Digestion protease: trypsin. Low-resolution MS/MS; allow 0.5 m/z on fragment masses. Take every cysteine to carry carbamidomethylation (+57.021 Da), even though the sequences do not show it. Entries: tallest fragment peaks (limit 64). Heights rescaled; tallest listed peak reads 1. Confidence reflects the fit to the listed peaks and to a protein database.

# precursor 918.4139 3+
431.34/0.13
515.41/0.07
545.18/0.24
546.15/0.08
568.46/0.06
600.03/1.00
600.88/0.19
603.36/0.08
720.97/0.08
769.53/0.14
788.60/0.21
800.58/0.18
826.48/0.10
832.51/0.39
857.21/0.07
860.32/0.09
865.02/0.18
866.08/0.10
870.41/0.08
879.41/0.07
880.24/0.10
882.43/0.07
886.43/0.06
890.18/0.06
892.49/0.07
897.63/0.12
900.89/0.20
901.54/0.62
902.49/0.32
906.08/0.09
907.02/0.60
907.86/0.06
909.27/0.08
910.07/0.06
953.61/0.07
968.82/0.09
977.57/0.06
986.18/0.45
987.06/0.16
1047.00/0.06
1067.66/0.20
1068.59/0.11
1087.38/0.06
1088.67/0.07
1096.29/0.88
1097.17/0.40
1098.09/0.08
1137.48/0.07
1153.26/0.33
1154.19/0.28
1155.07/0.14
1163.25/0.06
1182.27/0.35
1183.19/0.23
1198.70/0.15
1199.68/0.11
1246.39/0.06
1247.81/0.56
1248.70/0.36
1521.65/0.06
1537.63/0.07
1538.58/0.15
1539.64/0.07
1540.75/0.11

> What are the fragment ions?
431.34 = y(4), 603.36 = y(6), 860.32 = y(8), 1198.70 = y(11), 600.03 = y(11)^2, 800.58 = y(14)^2, 865.02 = y(15)^2, 986.18 = y(17)^2, 1096.29 = y(19)^2, 1182.27 = y(21)^2, 788.60 = y(21)^3, 1247.81 = y(22)^2, 832.51 = y(22)^3, 545.18 = b(5)-18, 880.24 = b(8)-17, 1137.48 = b(10)-17, 1537.63 = b(13)-18, 1538.58 = b(13)-17, 769.53 = b(13)-18^2 or y(20)^3, 1153.26 = b(20)-18^2 or y(20)^2, 1199.68 = y(11)+i, 1539.64 = b(13)-17+i

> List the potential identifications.
QMMGDGYNQECQIPLKEQGDGQKV (99%)

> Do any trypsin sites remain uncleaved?
Cleavage did not occur after K16 and K23; the total is 2.

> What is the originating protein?
Sodium-and chloride-dependent glycine transporter 2 (A0A8W8L0F0), residues 576 to 599; it is shared, with other genes numbering 1.